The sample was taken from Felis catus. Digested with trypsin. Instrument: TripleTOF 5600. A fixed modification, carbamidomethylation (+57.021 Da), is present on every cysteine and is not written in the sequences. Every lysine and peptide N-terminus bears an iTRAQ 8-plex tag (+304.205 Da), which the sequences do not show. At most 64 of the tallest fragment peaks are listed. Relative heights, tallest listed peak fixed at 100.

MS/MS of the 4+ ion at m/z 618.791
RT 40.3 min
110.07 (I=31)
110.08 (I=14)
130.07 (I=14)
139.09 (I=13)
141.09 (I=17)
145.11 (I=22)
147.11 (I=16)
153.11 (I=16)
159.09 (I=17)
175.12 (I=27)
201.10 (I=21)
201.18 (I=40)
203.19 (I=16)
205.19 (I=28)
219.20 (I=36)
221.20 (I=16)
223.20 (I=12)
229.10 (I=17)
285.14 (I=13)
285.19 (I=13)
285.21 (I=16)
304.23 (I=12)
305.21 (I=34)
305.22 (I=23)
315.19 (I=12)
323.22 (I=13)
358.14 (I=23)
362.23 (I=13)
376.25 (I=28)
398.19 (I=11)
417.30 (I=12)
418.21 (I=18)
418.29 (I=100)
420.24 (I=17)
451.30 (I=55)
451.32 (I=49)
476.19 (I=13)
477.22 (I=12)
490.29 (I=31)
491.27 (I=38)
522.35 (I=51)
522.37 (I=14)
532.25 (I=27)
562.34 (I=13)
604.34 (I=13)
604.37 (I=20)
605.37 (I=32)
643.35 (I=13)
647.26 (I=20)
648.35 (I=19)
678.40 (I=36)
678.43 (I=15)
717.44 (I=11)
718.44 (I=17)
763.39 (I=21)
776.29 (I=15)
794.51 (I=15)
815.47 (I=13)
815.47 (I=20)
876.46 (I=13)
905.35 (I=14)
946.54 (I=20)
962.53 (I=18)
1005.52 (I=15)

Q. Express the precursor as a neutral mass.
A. 2471.135 Da, i.e. (m/z − 1.00728) × 4.

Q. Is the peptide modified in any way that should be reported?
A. No, none.

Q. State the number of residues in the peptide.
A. 17 residues long.

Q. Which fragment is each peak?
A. 175.12 y1; 418.21 y3; 532.25 y4; 647.26 y5; 905.35 y7; 418.29 b1; 678.40 b3; 815.47 b4; 962.53 b5; 358.14 internal PME; 110.07 H immonium

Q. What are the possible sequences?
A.
1) IPYHFPMEFTEEDNQDR [0.99]

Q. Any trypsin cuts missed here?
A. None.